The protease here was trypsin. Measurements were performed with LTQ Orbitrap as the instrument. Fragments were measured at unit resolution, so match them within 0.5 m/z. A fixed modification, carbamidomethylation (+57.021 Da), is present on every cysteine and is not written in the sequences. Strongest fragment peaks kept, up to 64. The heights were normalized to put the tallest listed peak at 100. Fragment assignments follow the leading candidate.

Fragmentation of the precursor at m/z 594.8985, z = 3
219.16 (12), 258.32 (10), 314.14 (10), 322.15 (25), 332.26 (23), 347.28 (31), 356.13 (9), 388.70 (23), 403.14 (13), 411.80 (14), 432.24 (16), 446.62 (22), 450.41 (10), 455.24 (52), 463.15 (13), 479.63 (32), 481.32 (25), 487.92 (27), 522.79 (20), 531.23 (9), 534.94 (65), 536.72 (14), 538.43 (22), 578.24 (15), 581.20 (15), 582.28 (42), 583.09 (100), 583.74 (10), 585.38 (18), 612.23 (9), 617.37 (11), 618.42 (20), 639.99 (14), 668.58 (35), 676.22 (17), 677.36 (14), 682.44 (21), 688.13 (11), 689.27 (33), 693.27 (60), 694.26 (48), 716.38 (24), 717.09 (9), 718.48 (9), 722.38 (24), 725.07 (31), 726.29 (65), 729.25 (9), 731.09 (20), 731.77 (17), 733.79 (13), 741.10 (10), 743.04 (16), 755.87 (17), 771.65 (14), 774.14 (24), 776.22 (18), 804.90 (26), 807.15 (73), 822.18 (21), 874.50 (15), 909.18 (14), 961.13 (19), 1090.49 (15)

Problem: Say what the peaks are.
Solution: 322.15 [y2 +M[+15.9949]R]; 578.24 [y4 +QQ]; 693.27 [y5 +D]; 347.28 [y5^2]; 822.18 [y6 +E]; 411.80 [y6^2]; 909.18 [y7 +S]; 455.24 [y7^2]; 612.23 [y9^2 +S[+79.9663]F]; 726.29 [y12^2 +GGN]; 219.16 [b2 +AM[+15.9949]]; 332.26 [b3 +L]; 874.50 [b8]; 961.13 [b9 +S]; 481.32 [b9^2]; 1090.49 [b10 +E]; 804.90 [b14^2]; 676.22 [y5-NH3]; 314.14 [b3-H2O]; 388.70 [b8-H3PO4^2]; 618.42 [b12-H3PO4^2]; 682.44 [b13-H3PO4^2]; 722.38 [b13-H2O^2]; 755.87 [b14-H3PO4^2]; 432.24 [b9-H3PO4^2 or y3-H2O]

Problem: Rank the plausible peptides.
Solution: AM[+15.9949]LGGNS[+79.9663]FSEDQQM[+15.9949]R - 0.99

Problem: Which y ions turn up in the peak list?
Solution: y2, y4, y5, y6, y7, y9 and y12.